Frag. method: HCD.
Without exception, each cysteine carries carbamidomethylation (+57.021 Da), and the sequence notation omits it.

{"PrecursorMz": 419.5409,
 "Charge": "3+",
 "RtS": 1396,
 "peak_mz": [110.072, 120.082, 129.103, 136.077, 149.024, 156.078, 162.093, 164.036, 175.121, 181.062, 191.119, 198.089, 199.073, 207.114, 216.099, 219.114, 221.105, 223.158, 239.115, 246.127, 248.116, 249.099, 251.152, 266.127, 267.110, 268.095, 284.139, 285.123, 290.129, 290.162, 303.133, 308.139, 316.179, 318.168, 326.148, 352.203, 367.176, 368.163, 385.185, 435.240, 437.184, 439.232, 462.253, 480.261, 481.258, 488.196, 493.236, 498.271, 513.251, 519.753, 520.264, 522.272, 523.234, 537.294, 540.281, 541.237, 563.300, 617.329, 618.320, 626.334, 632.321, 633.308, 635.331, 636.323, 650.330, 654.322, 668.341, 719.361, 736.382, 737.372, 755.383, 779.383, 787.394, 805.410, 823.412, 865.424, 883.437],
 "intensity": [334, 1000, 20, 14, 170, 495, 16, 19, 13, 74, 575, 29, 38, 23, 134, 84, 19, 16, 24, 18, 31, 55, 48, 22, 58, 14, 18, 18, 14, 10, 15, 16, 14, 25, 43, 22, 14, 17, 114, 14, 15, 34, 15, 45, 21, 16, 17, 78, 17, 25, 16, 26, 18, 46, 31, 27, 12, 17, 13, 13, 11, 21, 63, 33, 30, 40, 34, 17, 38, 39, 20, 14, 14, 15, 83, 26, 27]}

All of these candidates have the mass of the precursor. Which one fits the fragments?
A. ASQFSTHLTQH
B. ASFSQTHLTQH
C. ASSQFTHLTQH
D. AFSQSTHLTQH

Candidate D: AFSQSTHLTQH. Matching b and y ions: 8 for A, 7 for B, 8 for C and 10 for D.

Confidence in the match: 99%
Labelled peaks:
156.078,y1 +H
284.139,y2 +Q
385.185,y3 +T
498.271,y4 +L
635.331,y5 +H
318.168,y5^2
736.382,y6 +T
823.412,y7 +S
519.753,y9^2 +SQ
219.114,b2 +AF
266.127,y2-H2O
267.110,y2-NH3
367.176,y3-H2O
368.163,y3-NH3
480.261,y4-H2O
805.410,y7-H2O
191.119,a2
198.089,int(SQ-H2O)
216.099,int(SQ)
221.105,int(TH-H2O)
223.158,int(HL-CO)
239.115,int(TH)
251.152,int(HL)
285.123,int(SQS-H2O)
303.133,int(SQS)
308.139,int(STH-H2O)
326.148,int(STH)
352.203,int(THL)
439.232,int(STHL)
110.072,immonium H
120.082,immonium F